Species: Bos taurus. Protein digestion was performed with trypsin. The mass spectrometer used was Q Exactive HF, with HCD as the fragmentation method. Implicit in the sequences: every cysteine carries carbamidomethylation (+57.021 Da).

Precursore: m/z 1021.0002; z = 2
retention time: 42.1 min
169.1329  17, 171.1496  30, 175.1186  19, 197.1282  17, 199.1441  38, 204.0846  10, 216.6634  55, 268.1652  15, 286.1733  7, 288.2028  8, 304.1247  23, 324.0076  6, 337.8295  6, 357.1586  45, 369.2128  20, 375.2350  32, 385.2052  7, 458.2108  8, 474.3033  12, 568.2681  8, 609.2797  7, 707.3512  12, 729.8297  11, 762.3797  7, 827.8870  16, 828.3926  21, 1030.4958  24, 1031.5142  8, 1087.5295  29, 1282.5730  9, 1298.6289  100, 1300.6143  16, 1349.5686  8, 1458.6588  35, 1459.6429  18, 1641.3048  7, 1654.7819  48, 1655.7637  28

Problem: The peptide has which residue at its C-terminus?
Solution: R, arginine.

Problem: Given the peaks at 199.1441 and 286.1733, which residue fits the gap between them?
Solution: The gap amounts to 87.0292; the matching residue is serine (S) at residue mass 87.0320.

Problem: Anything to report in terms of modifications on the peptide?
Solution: No, nothing to report.

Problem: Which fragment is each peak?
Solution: 1298.63 y12, 1654.78 y15, 357.16 int(PVC), 199.14 b2, 1458.66 y13, 375.24 y3, 171.15 a2, 1087.53 y10, 1030.50 y9, 828.39 y15²⁺ M+1, 369.21 b4-H2O, 175.12 y1, 169.13 int(PV-CO), 197.13 int(PV), 827.89 y15²⁺, 268.17 b3-H2O, 474.30 y4, 729.83 y13²⁺, 288.20 y2, 762.38 y6, 286.17 b3, 385.21 int(VSTP)

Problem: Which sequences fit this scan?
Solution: VVSTPVCPNGPGNCQVSLR (99%)

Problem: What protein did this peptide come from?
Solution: Prolactin (PRL, P01239), residues 28 to 46 (shared; other genes: 1).

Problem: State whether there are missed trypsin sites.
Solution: No missed sites.

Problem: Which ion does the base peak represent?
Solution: m/z 1298.6289 = y12; the last 12 residues (PNGPGNCQVSLR), charge 1+.